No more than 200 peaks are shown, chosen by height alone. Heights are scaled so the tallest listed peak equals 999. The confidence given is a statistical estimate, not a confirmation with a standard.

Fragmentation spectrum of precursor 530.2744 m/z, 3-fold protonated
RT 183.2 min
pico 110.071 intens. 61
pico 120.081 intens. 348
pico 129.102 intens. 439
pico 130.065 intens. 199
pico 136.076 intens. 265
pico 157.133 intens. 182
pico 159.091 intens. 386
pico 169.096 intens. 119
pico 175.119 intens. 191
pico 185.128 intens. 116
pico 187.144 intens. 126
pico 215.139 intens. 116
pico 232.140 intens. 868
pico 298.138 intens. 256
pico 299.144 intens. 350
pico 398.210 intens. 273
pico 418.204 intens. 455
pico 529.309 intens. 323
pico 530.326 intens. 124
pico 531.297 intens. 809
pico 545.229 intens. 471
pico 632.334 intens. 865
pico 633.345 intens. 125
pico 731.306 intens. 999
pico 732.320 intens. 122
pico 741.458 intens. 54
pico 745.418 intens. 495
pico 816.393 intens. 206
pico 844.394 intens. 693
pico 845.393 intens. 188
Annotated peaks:
| m/z | ion |
|---|---|
| 175.119 | y1 |
| 232.140 | y2 |
| 418.204 | y4 |
| 632.334 | y6 |
| 745.418 | y7 |
| 545.229 | b5 |
| 731.306 | b6 |
| 844.394 | b7 |
| 816.393 | a7 |
| 157.133 | internal LA-CO |
| 185.128 | internal LA |
| 187.144 | internal LT-CO |
| 215.139 | internal LT |
| 159.091 | immonium W |
| 845.393 | b7 iso1 |
Putative IDs: {"RSGDEWLLTLADGR": "99%"}
Mods: none; Molecular formula: C68H109N21O23; Calculated mass: 1587.8005 Da; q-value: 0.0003; From protein: Oxidoreductase involved in anerobic synthesis of ubiquinone, FAD/NAD(P)-binding domain (visC, Q88CI4); Protein's organism: Pseudomonas putida; Measured neutral mass: 1587.801 Da; Stretches of unproven order: R1-E5, T9-L10, A11-D12

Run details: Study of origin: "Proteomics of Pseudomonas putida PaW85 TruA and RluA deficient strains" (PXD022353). The sample was prepared from Pseudomonas putida KT2440. Sample details: strain: PaW85 (KT2440 isogenic); material: whole cells; genotype: truA deletion; medium: M9 glucose + casamino acids; time: mid-log phase. Protein cleavage by trypsin. The mass spectrometer was LTQ Orbitrap XL.